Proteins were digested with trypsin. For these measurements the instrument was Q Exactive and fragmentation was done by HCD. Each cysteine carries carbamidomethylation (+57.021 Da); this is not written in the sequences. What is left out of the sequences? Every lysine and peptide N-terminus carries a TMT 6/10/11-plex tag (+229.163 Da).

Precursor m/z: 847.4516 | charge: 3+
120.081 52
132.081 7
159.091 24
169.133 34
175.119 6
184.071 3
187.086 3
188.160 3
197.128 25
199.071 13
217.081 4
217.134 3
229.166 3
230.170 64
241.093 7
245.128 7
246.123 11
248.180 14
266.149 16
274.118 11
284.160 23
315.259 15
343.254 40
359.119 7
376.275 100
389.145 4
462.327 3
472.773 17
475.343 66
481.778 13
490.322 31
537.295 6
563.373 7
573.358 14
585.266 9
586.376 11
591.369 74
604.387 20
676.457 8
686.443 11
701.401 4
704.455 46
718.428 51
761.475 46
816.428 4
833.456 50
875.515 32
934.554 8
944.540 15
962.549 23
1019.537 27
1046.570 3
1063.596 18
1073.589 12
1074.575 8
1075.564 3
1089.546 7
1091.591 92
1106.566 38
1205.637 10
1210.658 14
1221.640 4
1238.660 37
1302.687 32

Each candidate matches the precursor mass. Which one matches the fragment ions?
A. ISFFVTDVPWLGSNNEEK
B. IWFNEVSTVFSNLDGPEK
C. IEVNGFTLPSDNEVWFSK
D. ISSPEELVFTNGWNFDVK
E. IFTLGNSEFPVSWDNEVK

E fits best.

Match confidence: 0.99
Fragment annotation: {"120.08": "F immonium", "159.09": "W immonium", "169.13": "int(PV-CO)", "197.13": "int(PV)", "199.07": "int(SE-H2O)", "217.08": "int(SE)", "217.13": "int(FP-CO)", "230.17": "cleaved tag", "245.13": "int(FP)", "246.12": "int(SW-CO)", "266.15": "int(PVS-H2O)", "274.12": "int(SW)", "284.16": "int(PVS)", "315.26": "a1", "343.25": "b1", "359.12": "int(DNE)", "376.28": "y1", "389.15": "int(SWD)", "462.33": "a2", "475.34": "y2", "490.32": "b2", "563.37": "a3", "573.36": "b3-H2O", "585.27": "int(PVSWD)", "586.38": "y3-H2O", "591.37": "b3", "604.39": "y3", "676.46": "a4", "686.44": "b4-H2O", "701.40": "y4-NH3", "704.46": "b4", "718.43": "y4", "761.48": "b5", "816.43": "y5-NH3", "833.46": "y5", "875.52": "b6", "934.55": "a7", "944.54": "b7-H2O", "962.55": "b7", "1019.54": "y6", "1063.60": "a8", "1073.59": "b8-H2O", "1074.58": "b8-NH3", "1089.55": "y7-NH3", "1091.59": "b8", "1106.57": "y7", "1205.64": "y8", "1210.66": "a9", "1221.64": "b9-NH3", "1238.66": "b9", "1302.69": "y9"}